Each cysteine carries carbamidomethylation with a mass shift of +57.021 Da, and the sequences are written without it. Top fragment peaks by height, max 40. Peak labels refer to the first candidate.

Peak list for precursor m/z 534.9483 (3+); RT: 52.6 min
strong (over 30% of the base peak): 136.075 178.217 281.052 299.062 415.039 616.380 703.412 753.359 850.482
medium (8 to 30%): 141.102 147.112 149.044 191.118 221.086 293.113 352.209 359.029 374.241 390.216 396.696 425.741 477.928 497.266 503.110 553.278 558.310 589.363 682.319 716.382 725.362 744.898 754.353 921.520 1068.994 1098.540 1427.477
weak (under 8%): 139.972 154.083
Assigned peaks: 147.112 y1 | 374.241 y3 | 616.380 y4 | 703.412 y5 | 352.209 y5^2 | 850.482 y6 | 425.741 y6^2 | 921.520 y7 | 390.216 b2 | 553.278 b3 | 682.319 b4 | 753.359 b5 | 725.362 a5 | 293.113 internal YE | 136.075 Imm-Y
ID: K[+114.0429]FYEAFSK[+114.0429]NLK (0.85)
Modifications: a diglycine remnant of ubiquitin on K1 and a diglycine remnant of ubiquitin on K8
Elemental formula: C74H111N19O21
Share of listed intensity explained: 46%
Bonds covered: 8 of 10
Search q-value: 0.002
From protein: Heat shock protein HSP 90-beta (HSP90AB1, P08238)
Taxon: Homo sapiens
Neutral mass: 1601.823 Da
Residues the ladder does not order: K1-F2, N9-L10

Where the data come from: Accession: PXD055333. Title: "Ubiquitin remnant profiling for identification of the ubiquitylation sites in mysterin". The analysed material came from Homo sapiens. The sample: strain: HEK293T; material: cells; genotype: mysterin wild type overexpression; extract: K-ε-GG ubiquitin remnant peptide enrichment. Proteolysis: trypsin. The spectra come from Orbitrap Fusion Lumos, and fragmentation was by HCD.